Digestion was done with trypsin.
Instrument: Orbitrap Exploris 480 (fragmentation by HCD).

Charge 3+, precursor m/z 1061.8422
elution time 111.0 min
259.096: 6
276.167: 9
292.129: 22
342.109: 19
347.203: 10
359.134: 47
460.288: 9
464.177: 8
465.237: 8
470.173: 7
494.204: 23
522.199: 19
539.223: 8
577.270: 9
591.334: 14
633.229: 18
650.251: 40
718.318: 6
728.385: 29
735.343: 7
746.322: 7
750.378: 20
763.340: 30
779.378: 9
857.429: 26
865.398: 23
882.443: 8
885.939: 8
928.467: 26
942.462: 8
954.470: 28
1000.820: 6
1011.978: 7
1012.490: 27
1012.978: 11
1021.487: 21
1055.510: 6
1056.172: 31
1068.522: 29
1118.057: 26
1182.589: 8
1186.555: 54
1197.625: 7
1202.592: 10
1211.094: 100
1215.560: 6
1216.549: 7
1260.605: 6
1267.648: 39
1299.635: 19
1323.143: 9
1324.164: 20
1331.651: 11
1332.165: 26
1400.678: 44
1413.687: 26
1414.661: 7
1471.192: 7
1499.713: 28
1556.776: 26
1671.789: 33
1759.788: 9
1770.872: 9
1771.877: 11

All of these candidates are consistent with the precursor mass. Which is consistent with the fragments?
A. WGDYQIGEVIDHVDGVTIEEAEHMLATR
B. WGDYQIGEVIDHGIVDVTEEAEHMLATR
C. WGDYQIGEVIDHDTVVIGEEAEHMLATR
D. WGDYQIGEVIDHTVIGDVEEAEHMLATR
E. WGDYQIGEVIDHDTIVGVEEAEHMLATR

WGDYQIGEVIDHVDGVTIEEAEHMLATR (A).

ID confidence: 0.99
Ions assigned:
- 276.167: y2+
- 292.129: internal-YQ
- 347.203: y3+
- 359.134: b3+
- 460.288: y4+
- 464.177: internal-GDYQ
- 494.204: a4+
- 522.199: b4+
- 591.334: y5+
- 633.229: b5-NH3+
- 650.251: b5+
- 728.385: y6+
- 735.343: a6+
- 746.322: b6-NH3+
- 750.378: y13++
- 763.340: b6+
- 857.429: y7+
- 885.939: y16++
- 928.467: y8+
- 942.462: y25+++
- 954.470: y17++
- 1011.978: y18++
- 1056.172: p-NH3+++
- 1068.522: y19++
- 1118.057: y20++
- 1182.589: y21++
- 1186.555: y10+
- 1202.592: y22-NH3++
- 1211.094: y22++
- 1267.648: y23++
- 1299.635: y11+
- 1323.143: y24-NH3++
- 1331.651: y24++
- 1400.678: y12+
- 1556.776: y14+
- 1671.789: y15+
- 1770.872: y16+
- 1771.877: y16+ 13C